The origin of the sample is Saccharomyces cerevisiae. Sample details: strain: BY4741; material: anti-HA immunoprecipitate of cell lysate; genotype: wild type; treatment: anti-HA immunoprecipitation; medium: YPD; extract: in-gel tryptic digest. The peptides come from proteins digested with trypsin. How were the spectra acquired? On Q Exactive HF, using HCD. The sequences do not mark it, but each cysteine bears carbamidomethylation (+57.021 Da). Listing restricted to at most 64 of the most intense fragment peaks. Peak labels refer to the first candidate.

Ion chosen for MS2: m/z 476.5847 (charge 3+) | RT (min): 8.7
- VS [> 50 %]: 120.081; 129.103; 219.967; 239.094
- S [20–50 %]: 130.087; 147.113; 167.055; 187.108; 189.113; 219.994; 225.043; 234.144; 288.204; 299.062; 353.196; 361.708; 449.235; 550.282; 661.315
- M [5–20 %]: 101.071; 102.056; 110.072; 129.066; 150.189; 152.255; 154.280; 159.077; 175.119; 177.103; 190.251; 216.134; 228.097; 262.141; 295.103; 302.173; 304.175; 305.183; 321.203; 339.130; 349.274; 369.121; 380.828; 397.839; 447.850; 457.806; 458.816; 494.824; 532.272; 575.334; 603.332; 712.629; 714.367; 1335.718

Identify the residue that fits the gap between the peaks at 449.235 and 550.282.
The difference is 101.047, which corresponds to threonine (T), residue mass 101.048.

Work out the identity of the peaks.
147.11 (y1+ +K), 234.14 (y2+ +S), 305.18 (y3+ +A), 449.24 (y5+ +GS), 550.28 (y6+ +T), 304.18 (b2+ +RF), 603.33 (b5+ +KNG), 302.17 (b5++), 129.10 (y1-H2O+), 130.09 (y1-NH3+), 216.13 (y2-H2O+), 532.27 (y6-H2O+), 661.32 (y7-NH3+), 714.37 (precursor++), 101.07 (imm. Q), 120.08 (imm. F)

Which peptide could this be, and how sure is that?
RFKNGFQTGSASK
Match confidence: 99%

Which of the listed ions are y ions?
y1, y2, y3, y5 and y6.